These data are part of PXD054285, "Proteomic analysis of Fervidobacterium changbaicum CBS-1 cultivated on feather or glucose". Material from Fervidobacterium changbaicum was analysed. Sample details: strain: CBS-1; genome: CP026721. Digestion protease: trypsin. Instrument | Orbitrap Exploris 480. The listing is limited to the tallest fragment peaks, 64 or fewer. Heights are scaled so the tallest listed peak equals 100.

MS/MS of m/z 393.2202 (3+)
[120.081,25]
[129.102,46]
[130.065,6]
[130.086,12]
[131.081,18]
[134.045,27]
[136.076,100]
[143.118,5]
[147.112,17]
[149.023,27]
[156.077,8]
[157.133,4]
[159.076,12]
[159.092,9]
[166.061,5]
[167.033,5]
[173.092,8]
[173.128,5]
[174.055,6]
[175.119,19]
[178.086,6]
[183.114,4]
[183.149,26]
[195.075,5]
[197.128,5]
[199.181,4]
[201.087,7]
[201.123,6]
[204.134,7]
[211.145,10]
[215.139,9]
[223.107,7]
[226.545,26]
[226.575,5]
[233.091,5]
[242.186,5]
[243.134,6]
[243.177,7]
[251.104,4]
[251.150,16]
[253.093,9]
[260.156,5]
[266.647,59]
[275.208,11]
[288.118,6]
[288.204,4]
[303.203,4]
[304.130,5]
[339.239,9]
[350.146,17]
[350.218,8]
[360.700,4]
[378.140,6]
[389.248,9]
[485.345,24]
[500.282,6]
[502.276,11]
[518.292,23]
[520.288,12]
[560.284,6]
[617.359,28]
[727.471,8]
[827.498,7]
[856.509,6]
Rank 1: YSAELEPLKK
Certainty: 90%
Mods: none
Matched intensity: 32%
Bond coverage: 6 of 9
Protein match: Carboxypeptidase regulatory-like domain-containing protein (CBS1_04235, A0ABX5QRC4)
Position in protein: 601-610
Observed mass: 1176.639 Da
Order taken from the database: Y1-S2, L5-E6, P7-L8
Identified fragments:
mz,ion
136.076,imm(Y)
129.102,y1-H2O
485.345,y4
147.112,y1
130.086,y1-NH3
275.208,y2
339.239,internal-PLK
727.471,y6
223.107,a2
243.177,y4 2+
856.509,y7
288.118,internal-SAE
304.130,b3-H2O
233.091,b2-H2O
251.104,b2